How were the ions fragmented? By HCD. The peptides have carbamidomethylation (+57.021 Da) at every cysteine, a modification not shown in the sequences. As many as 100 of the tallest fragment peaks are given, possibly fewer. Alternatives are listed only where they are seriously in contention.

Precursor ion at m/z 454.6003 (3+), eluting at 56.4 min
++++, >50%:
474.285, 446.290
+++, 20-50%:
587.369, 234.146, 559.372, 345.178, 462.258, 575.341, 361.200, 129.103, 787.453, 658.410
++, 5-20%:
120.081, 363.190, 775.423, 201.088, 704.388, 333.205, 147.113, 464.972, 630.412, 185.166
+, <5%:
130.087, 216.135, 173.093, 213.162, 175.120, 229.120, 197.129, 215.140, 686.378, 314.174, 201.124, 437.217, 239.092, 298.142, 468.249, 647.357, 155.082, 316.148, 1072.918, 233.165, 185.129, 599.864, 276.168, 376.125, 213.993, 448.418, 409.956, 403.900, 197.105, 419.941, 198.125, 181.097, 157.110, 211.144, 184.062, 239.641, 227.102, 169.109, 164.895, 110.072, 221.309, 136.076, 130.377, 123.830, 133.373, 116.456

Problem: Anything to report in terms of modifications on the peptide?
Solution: No, nothing to report.

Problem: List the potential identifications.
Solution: {"RGFIIAEIVESK": 0.99}

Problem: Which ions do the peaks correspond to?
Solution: 474.285 is b4, 446.290 is a4, 587.369 is b5, 234.146 is y2, 559.372 is a5, 345.178 is y3-H2O, 462.258 is y4, 575.341 is y5, 361.200 is b3, 129.103 is y1-H2O, 787.453 is b7, 658.410 is b6, 120.081 is immonium F, 363.190 is y3, 775.423 is y7, 201.088 is internal AE, 704.388 is y6, 333.205 is a3, 147.113 is y1, 630.412 is a6, 185.166 is internal IV-CO, 130.087 is y1-NH3, 216.135 is y2-H2O, 173.093 is y3-H2O++, 213.162 is internal IV, 229.120 is internal VE, 686.378 is y6-H2O, 314.174 is internal IAE, 201.124 is internal VE-CO, 185.129 is internal IA, 197.105 is b2-NH3

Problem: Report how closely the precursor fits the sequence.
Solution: Since the calculated m/z is 454.5978, the error works out to +5.6 ppm.

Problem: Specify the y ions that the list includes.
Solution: y1, y2, y3, y4, y5, y6 and y7.

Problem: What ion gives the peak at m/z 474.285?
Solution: Identity of m/z 474.285: b4 - the first 4 residues (RGFI), charge 1+.